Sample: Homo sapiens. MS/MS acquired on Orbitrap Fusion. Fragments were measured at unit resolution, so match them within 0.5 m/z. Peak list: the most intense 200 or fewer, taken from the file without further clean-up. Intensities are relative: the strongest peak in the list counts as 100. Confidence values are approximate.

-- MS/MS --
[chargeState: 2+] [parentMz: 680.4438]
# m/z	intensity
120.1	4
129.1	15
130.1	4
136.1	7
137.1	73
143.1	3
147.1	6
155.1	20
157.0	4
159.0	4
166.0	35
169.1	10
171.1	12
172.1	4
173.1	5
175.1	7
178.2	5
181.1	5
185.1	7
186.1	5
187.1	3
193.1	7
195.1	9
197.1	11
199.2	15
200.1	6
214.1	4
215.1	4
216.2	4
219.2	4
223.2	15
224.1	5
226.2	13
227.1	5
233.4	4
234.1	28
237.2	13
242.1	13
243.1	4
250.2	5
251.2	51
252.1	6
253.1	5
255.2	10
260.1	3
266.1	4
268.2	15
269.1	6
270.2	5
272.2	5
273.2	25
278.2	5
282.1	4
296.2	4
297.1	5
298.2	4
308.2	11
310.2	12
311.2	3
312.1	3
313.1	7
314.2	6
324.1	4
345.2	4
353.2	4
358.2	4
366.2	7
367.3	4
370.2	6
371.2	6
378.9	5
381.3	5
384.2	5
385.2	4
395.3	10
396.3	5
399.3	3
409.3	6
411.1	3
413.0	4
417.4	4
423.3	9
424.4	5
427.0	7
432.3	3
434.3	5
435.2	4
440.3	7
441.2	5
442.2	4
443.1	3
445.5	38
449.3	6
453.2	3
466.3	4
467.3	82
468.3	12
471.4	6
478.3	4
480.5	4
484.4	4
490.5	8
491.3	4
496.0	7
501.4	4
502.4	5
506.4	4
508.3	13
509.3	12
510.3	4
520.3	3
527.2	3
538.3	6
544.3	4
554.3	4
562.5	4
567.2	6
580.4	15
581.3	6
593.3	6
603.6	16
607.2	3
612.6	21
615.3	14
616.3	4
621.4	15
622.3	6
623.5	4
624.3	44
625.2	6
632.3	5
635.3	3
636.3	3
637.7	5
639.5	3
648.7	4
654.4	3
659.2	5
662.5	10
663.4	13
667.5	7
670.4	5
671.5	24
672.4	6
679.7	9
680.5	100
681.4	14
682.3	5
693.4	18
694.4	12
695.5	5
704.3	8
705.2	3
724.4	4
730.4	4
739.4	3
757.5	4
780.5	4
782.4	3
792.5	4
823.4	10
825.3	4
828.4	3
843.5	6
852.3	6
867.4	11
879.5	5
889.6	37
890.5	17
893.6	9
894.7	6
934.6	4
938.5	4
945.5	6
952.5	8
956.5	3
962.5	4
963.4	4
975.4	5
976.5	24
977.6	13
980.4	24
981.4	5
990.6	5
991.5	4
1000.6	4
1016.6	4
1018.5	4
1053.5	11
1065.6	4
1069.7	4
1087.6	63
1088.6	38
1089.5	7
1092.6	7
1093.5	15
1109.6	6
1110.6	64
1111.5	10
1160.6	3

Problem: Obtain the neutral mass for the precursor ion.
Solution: The neutral mass is 1358.873 Da, from (m/z − 1.00728) × 2.

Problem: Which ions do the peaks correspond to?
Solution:
137.1	y1-H2O
155.1	y1
242.1	y2
255.2	b2-H2O
273.2	b2
445.5	y8++
449.3	y4-H2O
467.3	y4
468.3	y4 iso1
471.4	b4
580.4	y5
581.3	y5 iso1
603.6	b11++ or y11-H2O++
612.6	y11++
667.5	b6
671.5	p-H2O++
693.4	y6
780.5	b7
792.5	y7
889.6	y8
890.5	y8 iso1
893.6	b8
894.7	b8 iso1
1069.7	y10-H2O
1087.6	y10
1088.6	y10 iso1

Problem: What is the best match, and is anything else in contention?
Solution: K[+8.0142]K[+8.0142]PTPVLLPQSK[+8.0142]
ID confidence: 0.99

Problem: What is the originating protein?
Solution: Translocation protein SEC63 homolog (SEC63, Q9UGP8), residues 534 to 545.